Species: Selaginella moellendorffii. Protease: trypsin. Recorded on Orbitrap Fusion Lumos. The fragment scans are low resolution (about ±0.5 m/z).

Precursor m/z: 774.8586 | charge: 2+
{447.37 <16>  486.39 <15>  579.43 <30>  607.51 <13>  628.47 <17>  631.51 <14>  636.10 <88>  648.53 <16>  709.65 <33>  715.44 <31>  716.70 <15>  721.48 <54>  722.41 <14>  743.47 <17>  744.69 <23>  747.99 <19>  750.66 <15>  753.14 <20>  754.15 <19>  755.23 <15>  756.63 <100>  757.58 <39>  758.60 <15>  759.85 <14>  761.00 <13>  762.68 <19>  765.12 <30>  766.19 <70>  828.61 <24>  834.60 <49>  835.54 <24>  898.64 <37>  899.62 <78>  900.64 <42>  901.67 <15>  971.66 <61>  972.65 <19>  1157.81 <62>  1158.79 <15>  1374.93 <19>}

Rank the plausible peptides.
MFIGEHINSTEDR
Match confidence: 99%
Other contenders: -

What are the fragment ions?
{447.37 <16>[unassigned]  486.39 <15>[y8²⁺]  579.43 <30>[y10²⁺]  607.51 <13>[y5]  628.47 <17>[unassigned]  631.51 <14>[unassigned]  636.10 <88>[y11²⁺]  648.53 <16>[unassigned]  709.65 <33>[y12²⁺]  715.44 <31>[b6]  716.70 <15>[unassigned]  721.48 <54>[y6]  722.41 <14>[y6 13C]  743.47 <17>[unassigned]  744.69 <23>[unassigned]  747.99 <19>[unassigned]  750.66 <15>[unassigned]  753.14 <20>[unassigned]  754.15 <19>[unassigned]  755.23 <15>[unassigned]  756.63 <100>[unassigned]  757.58 <39>[unassigned]  758.60 <15>[unassigned]  759.85 <14>[unassigned]  761.00 <13>[unassigned]  762.68 <19>[unassigned]  765.12 <30>[unassigned]  766.19 <70>[parent-H2O²⁺]  828.61 <24>[b7]  834.60 <49>[y7]  835.54 <24>[y7 13C]  898.64 <37>[unassigned]  899.62 <78>[unassigned]  900.64 <42>[unassigned]  901.67 <15>[unassigned]  971.66 <61>[y8]  972.65 <19>[y8 13C]  1157.81 <62>[y10]  1158.79 <15>[y10 13C]  1374.93 <19>[unassigned]}

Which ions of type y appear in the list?
y5, y6, y7, y8, y10, y11 and y12.